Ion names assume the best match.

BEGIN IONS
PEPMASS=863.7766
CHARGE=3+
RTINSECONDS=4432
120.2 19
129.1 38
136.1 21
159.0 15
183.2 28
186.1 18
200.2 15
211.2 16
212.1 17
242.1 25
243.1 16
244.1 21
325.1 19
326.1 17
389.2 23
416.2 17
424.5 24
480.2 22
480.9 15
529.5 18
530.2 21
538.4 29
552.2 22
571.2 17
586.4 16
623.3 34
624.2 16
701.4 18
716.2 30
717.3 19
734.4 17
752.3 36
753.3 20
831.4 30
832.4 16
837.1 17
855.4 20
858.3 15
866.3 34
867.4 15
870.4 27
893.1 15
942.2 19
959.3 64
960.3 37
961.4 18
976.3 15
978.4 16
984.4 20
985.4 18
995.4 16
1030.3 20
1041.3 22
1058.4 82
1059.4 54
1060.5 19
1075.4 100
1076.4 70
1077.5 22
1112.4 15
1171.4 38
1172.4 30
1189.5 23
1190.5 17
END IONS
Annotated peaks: 136.1: immonium Y, 389.2: y(4), 416.2: b(8)^2+, 480.2: b(9)^2+, 530.2: b(6), 552.2: y(5), 586.4: b(11)^2+, 623.3: y(6), 624.2: y(6) M+1, 716.2: b(7), 752.3: y(7), 753.3: y(7) M+1, 831.4: b(8), 832.4: b(8) M+1, 959.3: b(9), 960.3: b(9) M+1, 978.4: y(9), 984.4: b(18)^2+, 1030.3: y(18)^2+ or a(10), 1041.3: b(10)-17, 1058.4: b(10), 1059.4: b(10) M+1, 1075.4: y(10), 1076.4: y(10) M+1, 1171.4: b(11), 1172.4: b(11) M+1, 1189.5: y(11), 1190.5: y(11) M+1
Proposed sequence: KSGGSLE(cam)DQVIQTNPILEAYGNAK
Confidence: 65%
Not ruled out: KSGGSLED(cam)QVIQTNPILEAYGNAK - 15%; (cam)-KSGGSLEDQVIQTNPILEAYGNAK - 5%
Localization is not certain.

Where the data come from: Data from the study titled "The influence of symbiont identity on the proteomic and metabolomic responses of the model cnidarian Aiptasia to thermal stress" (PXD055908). The sample originates from Exaiptasia diaphana. Conditions of this sample: material: host tissue fraction (symbionts removed). Enzyme: trypsin. Note that the data were acquired on Orbitrap Fusion Lumos with HCD fragmentation. Fragments were measured at unit resolution, so match them within 0.5 m/z.